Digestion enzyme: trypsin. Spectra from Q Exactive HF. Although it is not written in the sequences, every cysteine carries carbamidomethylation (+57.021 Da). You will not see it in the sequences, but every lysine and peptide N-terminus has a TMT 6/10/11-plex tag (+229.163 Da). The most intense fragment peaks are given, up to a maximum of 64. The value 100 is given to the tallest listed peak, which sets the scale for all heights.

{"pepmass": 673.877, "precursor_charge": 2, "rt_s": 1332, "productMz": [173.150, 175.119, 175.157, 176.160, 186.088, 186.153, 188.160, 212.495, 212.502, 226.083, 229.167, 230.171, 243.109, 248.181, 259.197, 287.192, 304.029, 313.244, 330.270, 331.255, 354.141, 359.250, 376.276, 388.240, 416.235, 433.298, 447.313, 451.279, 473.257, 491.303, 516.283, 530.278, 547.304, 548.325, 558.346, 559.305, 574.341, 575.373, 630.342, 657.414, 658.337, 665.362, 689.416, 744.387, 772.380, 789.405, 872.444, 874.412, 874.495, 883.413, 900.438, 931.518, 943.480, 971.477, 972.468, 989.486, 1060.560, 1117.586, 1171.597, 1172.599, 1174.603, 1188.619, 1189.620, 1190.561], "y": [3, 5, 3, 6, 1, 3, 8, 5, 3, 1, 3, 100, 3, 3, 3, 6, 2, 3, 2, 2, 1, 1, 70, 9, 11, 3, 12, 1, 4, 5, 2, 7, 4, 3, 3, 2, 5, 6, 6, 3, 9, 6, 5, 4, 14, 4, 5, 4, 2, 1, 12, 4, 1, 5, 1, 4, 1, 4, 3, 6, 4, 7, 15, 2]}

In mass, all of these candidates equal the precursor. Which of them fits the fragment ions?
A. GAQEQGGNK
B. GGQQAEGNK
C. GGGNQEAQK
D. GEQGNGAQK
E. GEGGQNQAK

Answer: E
Counting the matched b and y ions gives 4 for A, 4 for B, 6 for C, 8 for D and 15 for E.

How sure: 99%
Peak labels:
whole tag	230.171
y1	376.276
b6	772.380
y2	447.313
b7	900.438
b2	416.235
b5	658.337
a2	388.240
b4	530.278
a5	630.342
prec-NH3++	665.362
y3	575.373
b1	287.192
y4	689.416
a7	872.444
b8	971.477
b3	473.257
a6	744.387
y7	931.518
a1	259.197
y3-NH3	558.346
internal-QN	243.109
y6	874.495
y1-NH3	359.250
y8	1060.560
a8	943.480
b7-NH3	883.413
internal-GQ	186.088